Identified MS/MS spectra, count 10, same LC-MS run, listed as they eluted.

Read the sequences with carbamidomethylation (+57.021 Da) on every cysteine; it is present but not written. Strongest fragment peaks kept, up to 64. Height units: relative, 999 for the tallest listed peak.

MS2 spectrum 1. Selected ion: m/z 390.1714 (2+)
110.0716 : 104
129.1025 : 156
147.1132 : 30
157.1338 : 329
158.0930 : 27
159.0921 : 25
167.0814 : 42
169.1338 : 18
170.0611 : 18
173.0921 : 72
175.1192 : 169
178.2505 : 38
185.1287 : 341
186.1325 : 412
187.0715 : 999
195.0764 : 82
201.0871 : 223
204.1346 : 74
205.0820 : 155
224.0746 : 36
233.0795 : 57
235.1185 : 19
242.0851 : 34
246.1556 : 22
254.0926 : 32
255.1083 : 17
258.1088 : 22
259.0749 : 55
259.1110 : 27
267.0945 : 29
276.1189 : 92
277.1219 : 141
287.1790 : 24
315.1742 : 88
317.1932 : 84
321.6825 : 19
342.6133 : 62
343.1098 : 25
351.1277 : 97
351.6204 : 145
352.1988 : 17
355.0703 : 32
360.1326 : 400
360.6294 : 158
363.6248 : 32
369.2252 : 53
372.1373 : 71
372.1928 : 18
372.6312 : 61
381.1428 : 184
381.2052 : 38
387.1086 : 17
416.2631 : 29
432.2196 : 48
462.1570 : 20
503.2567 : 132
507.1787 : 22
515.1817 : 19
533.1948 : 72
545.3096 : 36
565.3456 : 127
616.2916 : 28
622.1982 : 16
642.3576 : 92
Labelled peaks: 175.1192 [y1], 246.1556 [y2], 317.1932 [y3], 432.2196 [y4], 503.2567 [y5], 158.0930 [y1-NH3], 259.0749 [b2-H2O]
Likeliest peptide: EM[Oxidation]ADAAR, 90%
Precursor mass error: +0.4 ppm
Observed mass: 778.328 Da

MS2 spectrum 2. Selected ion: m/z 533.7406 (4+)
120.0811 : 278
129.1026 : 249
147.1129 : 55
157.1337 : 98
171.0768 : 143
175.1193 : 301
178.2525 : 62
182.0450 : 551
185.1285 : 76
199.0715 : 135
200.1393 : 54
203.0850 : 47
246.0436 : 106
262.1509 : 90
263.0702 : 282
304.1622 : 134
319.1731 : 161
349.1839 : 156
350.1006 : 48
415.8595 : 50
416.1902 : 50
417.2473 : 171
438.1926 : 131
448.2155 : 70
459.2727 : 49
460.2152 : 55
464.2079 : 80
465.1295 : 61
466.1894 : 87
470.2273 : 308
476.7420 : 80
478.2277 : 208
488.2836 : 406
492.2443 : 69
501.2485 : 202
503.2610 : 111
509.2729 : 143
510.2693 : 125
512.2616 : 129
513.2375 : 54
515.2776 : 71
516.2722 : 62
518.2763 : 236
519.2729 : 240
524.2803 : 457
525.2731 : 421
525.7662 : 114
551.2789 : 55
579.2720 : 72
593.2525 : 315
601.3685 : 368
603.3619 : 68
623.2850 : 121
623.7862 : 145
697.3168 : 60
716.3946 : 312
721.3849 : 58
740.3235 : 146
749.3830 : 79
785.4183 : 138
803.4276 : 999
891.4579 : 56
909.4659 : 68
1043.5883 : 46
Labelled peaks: 175.1193 [y1], 262.1509 [y2], 349.1839 [y3], 478.2277 [y4], 593.2525 [y5], 740.3235 [y6], 200.1393 [b2], 623.2850 [b11(2+)], 415.8595 [b11(3+)], 460.2152 [y4-H2O], 120.0811 [immonium F], 416.1902 [b11(3+) 13C], 623.7862 [b11(2+) 13C]
Likeliest peptide: AKENNIDHAHDFFDESSR, 90%
Precursor mass error: -1.0 ppm
Observed mass: 2130.933 Da
Likely also present: DM[Oxidation]SDLAIER (2+, m/z 533.25): 263.0702 [b2], 304.1622 [y2], 350.1006 [b3], 417.2473 [y3], 465.1295 [b4], 488.2836 [y4], 601.3685 [y5], 716.3946 [y6], 803.4276 [y7]

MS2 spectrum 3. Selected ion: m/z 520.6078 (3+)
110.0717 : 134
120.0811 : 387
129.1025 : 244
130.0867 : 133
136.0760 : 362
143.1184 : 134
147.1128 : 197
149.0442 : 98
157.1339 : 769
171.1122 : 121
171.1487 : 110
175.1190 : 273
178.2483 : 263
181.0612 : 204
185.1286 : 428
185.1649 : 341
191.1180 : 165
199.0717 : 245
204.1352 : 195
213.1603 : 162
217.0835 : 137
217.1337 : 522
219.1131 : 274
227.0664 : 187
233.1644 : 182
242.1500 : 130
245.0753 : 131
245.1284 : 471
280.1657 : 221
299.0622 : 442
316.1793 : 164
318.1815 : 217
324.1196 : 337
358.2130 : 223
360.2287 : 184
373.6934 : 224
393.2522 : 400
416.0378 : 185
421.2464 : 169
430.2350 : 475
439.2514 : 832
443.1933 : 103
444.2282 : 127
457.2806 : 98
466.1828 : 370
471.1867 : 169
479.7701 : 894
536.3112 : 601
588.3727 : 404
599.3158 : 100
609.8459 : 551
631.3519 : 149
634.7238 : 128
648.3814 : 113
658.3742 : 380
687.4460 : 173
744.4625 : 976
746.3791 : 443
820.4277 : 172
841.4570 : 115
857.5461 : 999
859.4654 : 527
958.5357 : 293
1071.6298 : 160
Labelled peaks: 147.1128 [y1], 204.1352 [y2], 360.2287 [y4], 631.3519 [y6], 316.1793 [y6(2+)], 746.3791 [y7], 373.6934 [y7(2+)], 859.4654 [y8], 430.2350 [y8(2+)], 958.5357 [y9], 479.7701 [y9(2+)], 536.3112 [y10(2+)], 609.8459 [y11(2+)], 658.3742 [y12(2+)], 439.2514 [y12(3+)], 245.0753 [b2], 129.1025 [y1-H2O], 130.0867 [y1-NH3], 841.4570 [y8-H2O], 227.0664 [b2-H2O], 324.1196 [b3-H2O], 471.1867 [b4-H2O], 217.0835 [a2], 358.2130 [int(PFI)], 457.2806 [int(PFIV)], 120.0811 [immonium F]
Likeliest peptide: EDPFIVLDRDGVGK, 99%
Precursor mass error: +1.6 ppm
Observed mass: 1558.802 Da

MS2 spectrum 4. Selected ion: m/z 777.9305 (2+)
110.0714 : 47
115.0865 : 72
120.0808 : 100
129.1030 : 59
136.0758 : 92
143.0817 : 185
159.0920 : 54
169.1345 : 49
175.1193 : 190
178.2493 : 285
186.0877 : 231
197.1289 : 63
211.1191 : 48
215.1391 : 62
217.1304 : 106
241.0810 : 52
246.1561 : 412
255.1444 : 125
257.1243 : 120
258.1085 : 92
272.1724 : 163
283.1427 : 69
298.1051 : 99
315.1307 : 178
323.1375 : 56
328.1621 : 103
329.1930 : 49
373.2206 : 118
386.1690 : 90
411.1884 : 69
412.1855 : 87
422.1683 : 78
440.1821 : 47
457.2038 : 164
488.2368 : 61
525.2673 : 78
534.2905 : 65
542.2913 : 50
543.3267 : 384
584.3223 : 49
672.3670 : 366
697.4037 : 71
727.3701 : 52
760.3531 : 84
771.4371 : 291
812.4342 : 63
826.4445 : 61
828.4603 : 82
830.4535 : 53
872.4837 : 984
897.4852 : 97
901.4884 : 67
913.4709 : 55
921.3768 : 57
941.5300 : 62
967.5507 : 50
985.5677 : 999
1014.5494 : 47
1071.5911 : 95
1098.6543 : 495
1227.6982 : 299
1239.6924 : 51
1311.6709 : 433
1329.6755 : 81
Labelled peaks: 175.1193 [y1], 272.1724 [y2], 373.2206 [y3], 543.3267 [y5], 672.3670 [y6], 771.4371 [y7], 872.4837 [y8], 985.5677 [y9], 1098.6543 [y10], 1227.6982 [y11], 143.0817 [b2], 328.1621 [b4], 457.2038 [b5], 255.1444 [y2-NH3], 967.5507 [y9-H2O], 440.1821 [b5-NH3], 115.0865 [a2], 186.0877 [int(GQ)], 197.1289 [int(IT-H2O)], 215.1391 [int(IT)], 257.1243 [int(AGQ)], 258.1085 [int(QE)], 315.1307 [int(GQE)], 386.1690 [int(AGQE)]
Likeliest peptide: AAGQEIITVEGLTPR, 99%
Precursor mass error: +3.3 ppm
Observed mass: 1553.846 Da
Likely also present: FYSAEHGEIASGATTDIYFVR (3+, m/z 778.71): 584.3223 [y4], 697.4037 [y5], 812.4342 [y6], 921.3768 [b8]

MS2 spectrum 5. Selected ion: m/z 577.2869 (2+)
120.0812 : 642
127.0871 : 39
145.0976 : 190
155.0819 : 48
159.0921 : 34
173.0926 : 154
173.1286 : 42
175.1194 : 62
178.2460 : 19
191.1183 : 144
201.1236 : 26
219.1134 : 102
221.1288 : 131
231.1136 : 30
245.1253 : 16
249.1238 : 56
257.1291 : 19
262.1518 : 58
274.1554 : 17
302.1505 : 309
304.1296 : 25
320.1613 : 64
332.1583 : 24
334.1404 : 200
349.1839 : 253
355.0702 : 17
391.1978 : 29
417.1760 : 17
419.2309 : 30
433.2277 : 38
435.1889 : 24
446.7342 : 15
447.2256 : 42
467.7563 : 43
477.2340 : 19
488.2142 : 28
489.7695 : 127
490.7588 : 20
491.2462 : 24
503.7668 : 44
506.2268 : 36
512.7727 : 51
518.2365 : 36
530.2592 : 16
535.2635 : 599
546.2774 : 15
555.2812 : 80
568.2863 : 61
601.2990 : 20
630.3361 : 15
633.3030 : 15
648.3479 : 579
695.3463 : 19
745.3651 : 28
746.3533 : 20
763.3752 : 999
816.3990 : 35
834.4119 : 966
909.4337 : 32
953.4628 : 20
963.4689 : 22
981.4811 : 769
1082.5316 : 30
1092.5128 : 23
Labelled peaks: 175.1194 [y1], 262.1518 [y2], 349.1839 [y3], 535.2635 [y4], 648.3479 [y5], 763.3752 [y6], 834.4119 [y7], 981.4811 [y8], 491.2462 [y8(2+)], 1082.5316 [y9], 173.0926 [b2], 320.1613 [b3], 391.1978 [b4], 506.2268 [b5], 245.1253 [y2-NH3], 332.1583 [y3-NH3], 518.2365 [y4-NH3], 630.3361 [y5-H2O], 745.3651 [y6-H2O], 746.3533 [y6-NH3], 816.3990 [y7-H2O], 963.4689 [y8-H2O], 155.0819 [b2-H2O], 302.1505 [b3-H2O], 488.2142 [b5-H2O], 601.2990 [b6-H2O], 145.0976 [a2], 568.2863 [parent-H2O(2+)], 191.1183 [int(FA-CO)], 219.1134 [int(FA)], 221.1288 [int(TF-CO)], 231.1136 [int(TF-H2O)], 249.1238 [int(TF)], 334.1404 [int(FAD)], 435.1889 [int(TFAD)], 447.2256 [int(FADL)], 120.0812 [immonium F], 159.0921 [immonium W]
Likeliest peptide: ATFADLWSSR, 99%
Precursor mass error: +2.5 ppm
Observed mass: 1152.559 Da

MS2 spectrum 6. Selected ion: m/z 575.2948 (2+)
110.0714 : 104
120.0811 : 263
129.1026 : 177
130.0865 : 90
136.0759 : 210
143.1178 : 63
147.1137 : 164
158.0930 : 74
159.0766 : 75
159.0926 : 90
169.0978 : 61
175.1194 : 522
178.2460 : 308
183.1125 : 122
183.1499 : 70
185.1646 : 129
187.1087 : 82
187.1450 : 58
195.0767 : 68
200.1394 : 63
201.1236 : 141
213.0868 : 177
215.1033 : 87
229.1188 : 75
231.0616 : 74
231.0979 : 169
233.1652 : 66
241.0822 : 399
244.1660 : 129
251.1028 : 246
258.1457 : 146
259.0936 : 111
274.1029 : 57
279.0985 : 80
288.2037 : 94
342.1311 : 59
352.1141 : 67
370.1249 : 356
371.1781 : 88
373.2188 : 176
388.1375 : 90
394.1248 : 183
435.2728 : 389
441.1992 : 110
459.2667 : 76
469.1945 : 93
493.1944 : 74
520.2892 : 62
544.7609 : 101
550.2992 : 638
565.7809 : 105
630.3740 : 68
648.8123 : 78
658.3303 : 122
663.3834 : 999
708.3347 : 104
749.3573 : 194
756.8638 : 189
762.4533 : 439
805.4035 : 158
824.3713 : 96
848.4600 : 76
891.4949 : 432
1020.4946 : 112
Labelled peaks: 175.1194 [y1], 288.2037 [y2], 435.2728 [y3], 550.2992 [y4], 663.3834 [y5], 762.4533 [y6], 891.4949 [y7], 259.0936 [b2], 388.1375 [b3], 158.0930 [y1-NH3], 373.2188 [y6-NH3(2+)], 241.0822 [b2-H2O], 370.1249 [b3-H2O], 469.1945 [b4-H2O], 231.0979 [a2], 201.1236 [int(EV-CO)], 229.1188 [int(EV)], 120.0811 [immonium F]
Likeliest peptide: EEEVLDFLR, 99%
Precursor mass error: +3.2 ppm
Observed mass: 1148.575 Da

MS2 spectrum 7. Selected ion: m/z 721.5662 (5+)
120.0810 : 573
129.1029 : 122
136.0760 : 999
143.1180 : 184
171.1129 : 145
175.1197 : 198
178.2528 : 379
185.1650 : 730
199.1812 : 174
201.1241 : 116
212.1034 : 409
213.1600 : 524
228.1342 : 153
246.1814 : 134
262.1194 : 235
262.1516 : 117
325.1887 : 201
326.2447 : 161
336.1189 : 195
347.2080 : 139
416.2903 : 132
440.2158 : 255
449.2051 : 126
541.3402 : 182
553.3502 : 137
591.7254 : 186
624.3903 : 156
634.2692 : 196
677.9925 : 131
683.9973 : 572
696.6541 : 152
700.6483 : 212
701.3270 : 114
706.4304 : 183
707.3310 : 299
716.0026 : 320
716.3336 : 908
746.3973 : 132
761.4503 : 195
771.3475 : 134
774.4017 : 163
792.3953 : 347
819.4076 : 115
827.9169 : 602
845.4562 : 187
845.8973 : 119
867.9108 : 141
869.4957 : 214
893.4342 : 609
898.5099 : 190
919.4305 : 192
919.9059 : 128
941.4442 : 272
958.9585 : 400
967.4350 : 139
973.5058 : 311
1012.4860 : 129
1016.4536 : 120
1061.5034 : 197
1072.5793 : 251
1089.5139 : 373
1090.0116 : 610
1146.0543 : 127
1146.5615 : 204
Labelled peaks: 246.1814 [y2], 416.2903 [y4], 553.3502 [y5], 624.3903 [y6], 761.4503 [y7], 898.5099 [y8], 792.3953 [y13(2+)], 827.9169 [y14(2+)], 893.4342 [y15(2+)], 958.9585 [y16(2+)], 1089.5139 [y19(2+)], 1146.0543 [y20(2+)], 213.1600 [b2], 326.2447 [b3], 541.3402 [b5], 129.1029 [y1-H2O], 819.4076 [y14-NH3(2+)], 185.1650 [a2], 228.1342 [int(LGG)], 262.1194 [int(GGF)], 325.1887 [int(PNI)], 336.1189 [int(DGY)], 440.2158 [int(PNID)], 449.2051 [int(IDGY)], 120.0810 [immonium F], 136.0760 [immonium Y], 1090.0116 [y19(2+) 13C], 1146.5615 [y20(2+) 13C]
Likeliest peptide: VILSQPNIDGYLLGGFMMANQEQWHHAHAVVK, 90%
Precursor mass error: +0.9 ppm
Observed mass: 3602.795 Da

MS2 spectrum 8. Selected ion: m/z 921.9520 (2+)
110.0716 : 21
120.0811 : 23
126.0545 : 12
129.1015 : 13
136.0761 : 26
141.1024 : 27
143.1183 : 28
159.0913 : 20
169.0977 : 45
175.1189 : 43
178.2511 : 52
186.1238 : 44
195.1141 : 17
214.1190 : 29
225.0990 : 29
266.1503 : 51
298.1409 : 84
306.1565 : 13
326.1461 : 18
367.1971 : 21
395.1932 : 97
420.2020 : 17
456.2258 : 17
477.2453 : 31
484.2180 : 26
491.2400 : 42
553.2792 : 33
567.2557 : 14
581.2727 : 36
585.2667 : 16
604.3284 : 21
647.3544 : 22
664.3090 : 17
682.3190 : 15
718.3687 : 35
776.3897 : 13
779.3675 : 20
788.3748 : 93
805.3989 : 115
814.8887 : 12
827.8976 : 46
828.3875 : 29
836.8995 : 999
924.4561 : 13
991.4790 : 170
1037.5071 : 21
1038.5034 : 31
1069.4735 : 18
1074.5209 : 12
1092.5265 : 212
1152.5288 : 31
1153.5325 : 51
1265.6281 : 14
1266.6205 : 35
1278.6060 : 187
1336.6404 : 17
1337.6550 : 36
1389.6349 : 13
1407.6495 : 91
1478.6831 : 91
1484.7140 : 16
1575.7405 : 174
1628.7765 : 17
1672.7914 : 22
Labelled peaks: 175.1189 [y1], 306.1565 [y2], 420.2020 [y3], 491.2400 [y4], 604.3284 [y5], 718.3687 [y6], 805.3989 [y7], 991.4790 [y8], 1092.5265 [y9], 1278.6060 [y10], 1407.6495 [y11], 1478.6831 [y12], 1575.7405 [y13], 788.3748 [y13(2+)], 1672.7914 [y14], 836.8995 [y14(2+)], 1038.5034 [b9], 1074.5209 [y9-H2O], 1389.6349 [y11-H2O], 779.3675 [y13-H2O(2+)], 827.8976 [y14-H2O(2+)], 828.3875 [y14-NH3(2+)], 143.1183 [a2], 141.1024 [int(PA-CO)], 169.0977 [int(PA)], 195.1141 [int(PP)], 266.1503 [int(PPA)], 298.1409 [int(PAE)], 395.1932 [int(PPAE)], 484.2180 [int(PAEW)], 581.2727 [int(PPAEW)], 585.2667 [int(PAEWT)], 682.3190 [int(PPAEWT)], 159.0913 [immonium W]
Likeliest peptide: GIPPAEWTWSNIANMR, 99%
Precursor mass error: +0.6 ppm
Observed mass: 1841.889 Da
Likely also present: NVGSFAIDNFEAVGTSGR (2+, m/z 920.95): 214.1190 [b2], 477.2453 [y5], 776.3897 [y8], 1037.5071 [y10], 1152.5288 [y11]

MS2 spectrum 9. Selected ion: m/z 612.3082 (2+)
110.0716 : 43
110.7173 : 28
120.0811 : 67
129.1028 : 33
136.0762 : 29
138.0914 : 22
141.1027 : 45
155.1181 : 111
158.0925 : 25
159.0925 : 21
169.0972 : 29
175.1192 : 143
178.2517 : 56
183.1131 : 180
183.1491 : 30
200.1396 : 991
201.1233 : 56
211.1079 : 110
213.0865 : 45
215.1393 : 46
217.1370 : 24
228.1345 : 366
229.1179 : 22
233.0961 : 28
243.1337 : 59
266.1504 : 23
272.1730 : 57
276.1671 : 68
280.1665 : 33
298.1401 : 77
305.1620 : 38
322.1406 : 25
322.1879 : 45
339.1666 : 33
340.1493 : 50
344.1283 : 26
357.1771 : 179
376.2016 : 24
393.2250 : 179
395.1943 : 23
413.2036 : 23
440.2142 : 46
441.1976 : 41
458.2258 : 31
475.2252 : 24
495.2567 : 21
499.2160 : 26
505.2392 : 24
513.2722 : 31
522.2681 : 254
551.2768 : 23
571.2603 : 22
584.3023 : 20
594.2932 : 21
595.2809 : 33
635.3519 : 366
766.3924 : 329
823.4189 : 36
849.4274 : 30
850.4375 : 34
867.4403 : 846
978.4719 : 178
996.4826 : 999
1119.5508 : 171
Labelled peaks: 175.1192 [y1], 322.1879 [y2], 393.2250 [y3], 522.2681 [y4], 635.3519 [y5], 766.3924 [y6], 867.4403 [y7], 996.4826 [y8], 228.1345 [b2], 357.1771 [b3], 458.2258 [b4], 158.0925 [y1-NH3], 305.1620 [y2-NH3], 376.2016 [y3-NH3], 505.2392 [y4-NH3], 849.4274 [y7-H2O], 978.4719 [y8-H2O], 211.1079 [b2-NH3], 339.1666 [b3-H2O], 340.1493 [b3-NH3], 440.2142 [b4-H2O], 441.1976 [b4-NH3], 571.2603 [b5-H2O], 200.1396 [a2], 215.1393 [int(LE-CO)], 233.0961 [int(TM)], 243.1337 [int(LE)], 475.2252 [int(LETM)], 120.0811 [immonium F]
Likeliest peptide: NLETMIEAFR, 99%
Precursor mass error: +0.2 ppm
Observed mass: 1222.602 Da

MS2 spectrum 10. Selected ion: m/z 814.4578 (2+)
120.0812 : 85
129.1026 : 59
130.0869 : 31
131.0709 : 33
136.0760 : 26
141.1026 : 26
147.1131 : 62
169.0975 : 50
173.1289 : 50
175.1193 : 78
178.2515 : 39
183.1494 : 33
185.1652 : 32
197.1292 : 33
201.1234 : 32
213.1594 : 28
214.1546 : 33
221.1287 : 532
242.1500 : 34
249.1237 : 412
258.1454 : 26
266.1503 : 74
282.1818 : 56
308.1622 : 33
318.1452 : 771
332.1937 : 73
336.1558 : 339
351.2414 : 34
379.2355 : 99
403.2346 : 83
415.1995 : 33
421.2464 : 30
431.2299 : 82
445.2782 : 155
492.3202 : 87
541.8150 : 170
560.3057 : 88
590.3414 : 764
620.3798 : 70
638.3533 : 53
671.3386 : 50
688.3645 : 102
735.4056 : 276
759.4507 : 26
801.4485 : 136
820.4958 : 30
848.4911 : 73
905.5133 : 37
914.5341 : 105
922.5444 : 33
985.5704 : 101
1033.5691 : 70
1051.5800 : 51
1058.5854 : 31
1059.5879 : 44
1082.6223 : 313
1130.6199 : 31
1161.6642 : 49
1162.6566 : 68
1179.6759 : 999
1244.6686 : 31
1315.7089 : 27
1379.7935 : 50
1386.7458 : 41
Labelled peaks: 147.1131 [y1], 332.1937 [y3], 445.2782 [y4], 560.3057 [y5], 688.3645 [y6], 801.4485 [y7], 914.5341 [y8], 985.5704 [y9], 1082.6223 [y10], 541.8150 [y10(2+)], 1179.6759 [y11], 590.3414 [y11(2+)], 1379.7935 [y13], 249.1237 [b2], 336.1558 [b3], 129.1026 [y1-H2O], 130.0869 [y1-NH3], 258.1454 [y2-NH3], 671.3386 [y6-NH3], 1161.6642 [y11-H2O], 1162.6566 [y11-NH3], 318.1452 [b3-H2O], 431.2299 [b4-H2O], 922.5444 [b9-H2O], 1051.5800 [b10-NH3], 221.1287 [a2], 308.1622 [a3], 141.1026 [int(PA-CO)], 169.0975 [int(PA)], 173.1289 [int(SL-CO)], 201.1234 [int(SL)], 214.1546 [int(LQ-CO)], 242.1500 [int(LQ)], 266.1503 [int(PPA)], 282.1818 [int(PAL)], 379.2355 [int(LPPA)], 492.3202 [int(PPALL)], 620.3798 [int(PPALLQ)], 638.3533 [int(PALLQD)], 120.0812 [immonium F]
Likeliest peptide: TFSLPPALLQDLGQK, 99%
Precursor mass error: +1.8 ppm
Observed mass: 1626.901 Da

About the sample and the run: The sample material stems from Moorella thermoacetica ATCC 39073. The sample: strain: ATCC 39073. Digest: trypsin. Spectra from Orbitrap Fusion Lumos, fragmentation method HCD.